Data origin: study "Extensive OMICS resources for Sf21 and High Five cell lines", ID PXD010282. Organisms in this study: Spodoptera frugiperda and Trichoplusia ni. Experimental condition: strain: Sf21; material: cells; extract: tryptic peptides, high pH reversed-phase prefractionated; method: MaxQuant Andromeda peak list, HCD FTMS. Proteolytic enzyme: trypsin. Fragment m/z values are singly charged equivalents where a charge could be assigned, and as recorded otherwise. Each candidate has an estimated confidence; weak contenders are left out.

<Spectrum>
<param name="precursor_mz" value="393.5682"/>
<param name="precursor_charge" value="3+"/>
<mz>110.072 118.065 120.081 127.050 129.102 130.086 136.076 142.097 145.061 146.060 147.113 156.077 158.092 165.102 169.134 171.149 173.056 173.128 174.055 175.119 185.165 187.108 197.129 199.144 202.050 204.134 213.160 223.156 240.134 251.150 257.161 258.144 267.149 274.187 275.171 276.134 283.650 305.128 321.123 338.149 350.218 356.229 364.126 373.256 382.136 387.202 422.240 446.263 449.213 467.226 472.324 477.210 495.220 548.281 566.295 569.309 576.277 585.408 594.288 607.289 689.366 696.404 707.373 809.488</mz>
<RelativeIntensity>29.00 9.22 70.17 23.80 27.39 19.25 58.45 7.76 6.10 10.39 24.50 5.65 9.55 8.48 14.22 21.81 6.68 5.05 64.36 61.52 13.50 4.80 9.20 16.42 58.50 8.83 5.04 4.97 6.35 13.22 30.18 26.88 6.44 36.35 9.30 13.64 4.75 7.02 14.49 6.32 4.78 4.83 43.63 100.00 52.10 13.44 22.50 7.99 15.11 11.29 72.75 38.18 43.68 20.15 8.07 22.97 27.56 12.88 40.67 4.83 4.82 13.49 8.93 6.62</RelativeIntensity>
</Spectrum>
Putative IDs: {"EDHLVIVVVR": "secure"}
Mods: none
Formula: C53H91N15O15
Bonds covered: 7 of 9
Peak labels: imm. H = 110.07; y1-NH3+ = 158.09; int. VV-CO = 171.15; y1+ = 175.12; int. LV-CO = 185.17; int. VV = 199.14; int. LV = 213.16; int. HL-CO = 223.16; int. HL = 251.15; y2-NH3+ = 257.16; y2+ = 274.19; int. HLV = 350.22; y3-NH3+ = 356.23; b3-H2O+ = 364.13; y3+ = 373.26; b3+ = 382.14; a4+ = 467.23; y4+ = 472.32; b4-H2O+ = 477.21; b4+ = 495.22; a5+ = 566.30; b5-H2O+ = 576.28; y5+ = 585.41; b5+ = 594.29; b6-H2O+ = 689.37; b6+ = 707.37